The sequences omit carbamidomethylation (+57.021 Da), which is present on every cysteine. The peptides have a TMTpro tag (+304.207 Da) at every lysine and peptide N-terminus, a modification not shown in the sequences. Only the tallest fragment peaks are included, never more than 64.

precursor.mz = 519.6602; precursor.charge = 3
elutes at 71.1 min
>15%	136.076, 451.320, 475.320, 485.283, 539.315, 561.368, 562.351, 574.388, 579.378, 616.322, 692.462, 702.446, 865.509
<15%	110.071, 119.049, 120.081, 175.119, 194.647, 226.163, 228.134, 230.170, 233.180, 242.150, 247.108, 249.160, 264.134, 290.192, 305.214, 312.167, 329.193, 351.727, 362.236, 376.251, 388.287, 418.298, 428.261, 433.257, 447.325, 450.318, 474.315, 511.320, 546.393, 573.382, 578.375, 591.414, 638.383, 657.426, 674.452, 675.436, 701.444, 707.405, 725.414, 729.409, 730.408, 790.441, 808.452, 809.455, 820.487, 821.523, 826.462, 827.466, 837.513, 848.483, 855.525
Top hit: GIVQYLQK
Confidence: very strong
Precursor mass error: +0.3 ppm
Share of listed intensity explained: 74%
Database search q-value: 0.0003
Protein's organism: Rattus norvegicus
Stretches of unproven order: none
Fragment assignments: Y immonium 136.076; y1++ 226.163; int(VQ) 228.134; int(LQ) 242.150; y2++ 290.192; cleaved tag 305.214; b1 362.236; a2 447.325; y1 451.320; b2 475.320; a3 546.393; y2-H2O 561.368; y2-NH3 562.351; b3 574.388; y2 579.378; y3-H2O 674.452; y3-NH3 675.436; y3 692.462; b4 702.446; y4-H2O 837.513; b5-NH3 848.483; y4 855.525; b5 865.509

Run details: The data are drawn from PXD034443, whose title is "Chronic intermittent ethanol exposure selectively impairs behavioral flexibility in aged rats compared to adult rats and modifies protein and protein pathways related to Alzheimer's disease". The material is from Rattus norvegicus. Digestion of the proteins employed trypsin. Mass spectrometer used: Q Exactive HF.